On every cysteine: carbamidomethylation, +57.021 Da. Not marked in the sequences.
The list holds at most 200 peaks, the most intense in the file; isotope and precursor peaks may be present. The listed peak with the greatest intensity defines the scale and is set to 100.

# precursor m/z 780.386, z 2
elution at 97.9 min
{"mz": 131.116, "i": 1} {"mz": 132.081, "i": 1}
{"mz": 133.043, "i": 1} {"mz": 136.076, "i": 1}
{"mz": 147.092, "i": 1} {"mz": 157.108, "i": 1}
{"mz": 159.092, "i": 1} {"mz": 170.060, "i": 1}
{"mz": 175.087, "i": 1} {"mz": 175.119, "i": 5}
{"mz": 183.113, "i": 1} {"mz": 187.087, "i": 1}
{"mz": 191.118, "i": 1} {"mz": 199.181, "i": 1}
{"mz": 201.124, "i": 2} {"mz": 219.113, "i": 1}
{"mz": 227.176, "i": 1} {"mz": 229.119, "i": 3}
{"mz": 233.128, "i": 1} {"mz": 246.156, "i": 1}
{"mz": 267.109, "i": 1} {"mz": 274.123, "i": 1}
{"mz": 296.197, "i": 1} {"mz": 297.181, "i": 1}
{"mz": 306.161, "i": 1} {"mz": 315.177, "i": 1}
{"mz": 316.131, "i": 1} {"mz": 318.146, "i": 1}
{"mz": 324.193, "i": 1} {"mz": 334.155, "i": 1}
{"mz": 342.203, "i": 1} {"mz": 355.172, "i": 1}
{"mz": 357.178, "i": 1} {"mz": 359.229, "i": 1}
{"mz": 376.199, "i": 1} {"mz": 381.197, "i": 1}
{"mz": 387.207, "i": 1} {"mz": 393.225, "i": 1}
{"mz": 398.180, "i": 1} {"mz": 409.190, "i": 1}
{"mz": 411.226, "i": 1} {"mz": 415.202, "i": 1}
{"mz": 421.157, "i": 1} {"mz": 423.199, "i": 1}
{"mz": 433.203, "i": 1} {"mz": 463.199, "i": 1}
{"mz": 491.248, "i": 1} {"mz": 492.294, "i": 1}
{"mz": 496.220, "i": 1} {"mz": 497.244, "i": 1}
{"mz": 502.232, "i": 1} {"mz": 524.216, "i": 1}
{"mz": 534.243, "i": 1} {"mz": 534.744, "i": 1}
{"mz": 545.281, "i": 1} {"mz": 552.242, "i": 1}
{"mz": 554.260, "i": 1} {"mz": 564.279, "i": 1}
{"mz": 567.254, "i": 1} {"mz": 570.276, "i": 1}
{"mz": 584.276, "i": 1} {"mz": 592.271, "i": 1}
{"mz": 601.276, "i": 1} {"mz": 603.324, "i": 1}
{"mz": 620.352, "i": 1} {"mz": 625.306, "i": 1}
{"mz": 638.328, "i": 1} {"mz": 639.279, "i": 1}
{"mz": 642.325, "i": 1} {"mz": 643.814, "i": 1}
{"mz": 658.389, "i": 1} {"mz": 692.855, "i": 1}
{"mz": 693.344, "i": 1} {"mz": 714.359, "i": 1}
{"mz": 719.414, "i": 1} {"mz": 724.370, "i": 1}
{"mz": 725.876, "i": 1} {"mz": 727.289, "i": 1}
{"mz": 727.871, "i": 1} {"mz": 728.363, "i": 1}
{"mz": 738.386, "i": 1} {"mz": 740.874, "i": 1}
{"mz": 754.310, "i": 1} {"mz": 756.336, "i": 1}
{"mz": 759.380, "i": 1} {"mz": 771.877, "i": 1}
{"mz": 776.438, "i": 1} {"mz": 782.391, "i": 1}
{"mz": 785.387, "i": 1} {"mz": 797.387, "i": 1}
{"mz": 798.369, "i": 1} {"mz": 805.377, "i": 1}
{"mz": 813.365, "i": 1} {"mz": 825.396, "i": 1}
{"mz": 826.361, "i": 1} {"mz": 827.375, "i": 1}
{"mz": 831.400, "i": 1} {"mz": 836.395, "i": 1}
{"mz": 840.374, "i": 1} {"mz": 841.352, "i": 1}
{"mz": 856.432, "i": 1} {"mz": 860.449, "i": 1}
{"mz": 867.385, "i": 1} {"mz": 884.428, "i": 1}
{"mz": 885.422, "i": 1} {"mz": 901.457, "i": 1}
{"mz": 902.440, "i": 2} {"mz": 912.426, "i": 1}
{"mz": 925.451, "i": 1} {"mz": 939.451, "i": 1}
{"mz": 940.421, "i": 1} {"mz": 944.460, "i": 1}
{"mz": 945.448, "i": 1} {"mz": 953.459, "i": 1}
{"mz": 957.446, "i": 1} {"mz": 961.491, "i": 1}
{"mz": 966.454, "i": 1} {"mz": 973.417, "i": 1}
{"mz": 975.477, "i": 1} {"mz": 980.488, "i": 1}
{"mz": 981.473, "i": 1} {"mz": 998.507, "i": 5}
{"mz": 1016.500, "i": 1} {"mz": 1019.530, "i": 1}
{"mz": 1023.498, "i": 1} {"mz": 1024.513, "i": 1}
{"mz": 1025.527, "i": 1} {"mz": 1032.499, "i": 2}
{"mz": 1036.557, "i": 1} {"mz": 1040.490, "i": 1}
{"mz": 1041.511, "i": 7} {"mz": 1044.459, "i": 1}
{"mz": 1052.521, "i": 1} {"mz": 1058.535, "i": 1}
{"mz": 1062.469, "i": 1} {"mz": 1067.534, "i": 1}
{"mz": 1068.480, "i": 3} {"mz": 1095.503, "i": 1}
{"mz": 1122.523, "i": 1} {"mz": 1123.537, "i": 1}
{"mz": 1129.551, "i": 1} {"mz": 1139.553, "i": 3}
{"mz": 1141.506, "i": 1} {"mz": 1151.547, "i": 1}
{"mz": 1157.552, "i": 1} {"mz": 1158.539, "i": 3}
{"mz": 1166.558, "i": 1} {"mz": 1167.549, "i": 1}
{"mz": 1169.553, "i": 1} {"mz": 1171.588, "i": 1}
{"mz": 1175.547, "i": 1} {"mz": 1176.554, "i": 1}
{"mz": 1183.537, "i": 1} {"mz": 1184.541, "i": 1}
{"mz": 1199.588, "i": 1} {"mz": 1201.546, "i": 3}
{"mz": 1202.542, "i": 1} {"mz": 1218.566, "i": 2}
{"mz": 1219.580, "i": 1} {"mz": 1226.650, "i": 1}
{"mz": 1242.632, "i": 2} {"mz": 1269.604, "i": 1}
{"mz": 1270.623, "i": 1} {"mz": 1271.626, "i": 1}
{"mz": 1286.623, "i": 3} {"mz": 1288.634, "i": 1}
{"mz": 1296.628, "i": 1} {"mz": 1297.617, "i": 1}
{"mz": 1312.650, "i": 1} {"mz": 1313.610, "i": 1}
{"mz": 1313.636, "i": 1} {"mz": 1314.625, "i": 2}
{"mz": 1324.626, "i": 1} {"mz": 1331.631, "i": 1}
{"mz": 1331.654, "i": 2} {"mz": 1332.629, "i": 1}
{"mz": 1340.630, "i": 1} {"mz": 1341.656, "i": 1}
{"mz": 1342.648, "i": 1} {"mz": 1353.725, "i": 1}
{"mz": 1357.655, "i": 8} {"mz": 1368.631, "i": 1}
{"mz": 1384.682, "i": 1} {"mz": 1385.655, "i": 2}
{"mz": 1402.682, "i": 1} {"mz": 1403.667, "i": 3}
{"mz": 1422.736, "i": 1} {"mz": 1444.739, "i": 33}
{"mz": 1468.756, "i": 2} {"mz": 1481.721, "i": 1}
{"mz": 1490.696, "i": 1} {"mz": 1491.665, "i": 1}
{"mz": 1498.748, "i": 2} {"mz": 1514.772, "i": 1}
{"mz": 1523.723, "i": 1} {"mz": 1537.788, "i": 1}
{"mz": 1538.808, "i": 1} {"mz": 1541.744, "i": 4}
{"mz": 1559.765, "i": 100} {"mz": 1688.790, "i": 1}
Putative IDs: none found
Observed mass: 1558.757 Da

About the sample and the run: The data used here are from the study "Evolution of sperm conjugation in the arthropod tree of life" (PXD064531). The sample: organism: Cuerna striata; material: spermatostyles (pooled from several males); extract: SDS-PAGE gel slice, in-gel tryptic digest; fraction: gel slice 2. Digestion protease: trypsin. Run on Orbitrap Fusion Lumos.